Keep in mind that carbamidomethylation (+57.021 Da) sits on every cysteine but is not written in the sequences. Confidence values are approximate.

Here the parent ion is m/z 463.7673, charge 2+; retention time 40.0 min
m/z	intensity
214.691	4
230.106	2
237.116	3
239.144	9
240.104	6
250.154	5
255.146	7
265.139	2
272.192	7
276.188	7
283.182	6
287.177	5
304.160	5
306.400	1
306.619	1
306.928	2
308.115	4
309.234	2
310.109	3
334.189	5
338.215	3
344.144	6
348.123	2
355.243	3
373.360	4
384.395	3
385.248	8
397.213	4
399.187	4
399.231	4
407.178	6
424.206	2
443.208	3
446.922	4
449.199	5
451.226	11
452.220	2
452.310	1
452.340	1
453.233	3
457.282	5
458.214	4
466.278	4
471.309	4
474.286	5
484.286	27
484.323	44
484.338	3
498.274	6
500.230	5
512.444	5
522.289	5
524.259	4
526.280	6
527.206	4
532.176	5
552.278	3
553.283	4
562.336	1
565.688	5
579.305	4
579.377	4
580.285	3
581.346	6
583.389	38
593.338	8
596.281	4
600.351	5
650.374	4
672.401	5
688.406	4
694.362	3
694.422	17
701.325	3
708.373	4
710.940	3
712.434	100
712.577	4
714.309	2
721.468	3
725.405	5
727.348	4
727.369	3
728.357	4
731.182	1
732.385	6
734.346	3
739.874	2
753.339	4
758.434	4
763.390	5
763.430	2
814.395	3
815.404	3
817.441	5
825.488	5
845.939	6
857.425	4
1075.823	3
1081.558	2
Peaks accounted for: b3 at 344.144; internal-VVR at 355.243; y3 at 385.248; b4 at 443.208; internal-EVVR at 484.286; y4 at 484.323; y5 at 583.389; y6-H2O at 694.422; y6 at 712.434
Assignment: DVEVVRPL (probable, 95%)
PTMs: none
Formula: C41H71N11O13
Precursor mass error: -3.5 ppm
Taxon: Homo sapiens
Measured neutral mass: 925.520 Da
Specificity: one end was not made by the enzyme
Residues the ladder does not order: D1-V2, R6-L8

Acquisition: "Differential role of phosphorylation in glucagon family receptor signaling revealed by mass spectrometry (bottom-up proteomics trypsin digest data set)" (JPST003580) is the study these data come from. Species sampled: Homo sapiens. Experimental condition: strain: FreeStyle 293-F; material: cells; treatment: glucagon (1-29); dose: 1 µM; time: 10 min. The protease used was trypsin.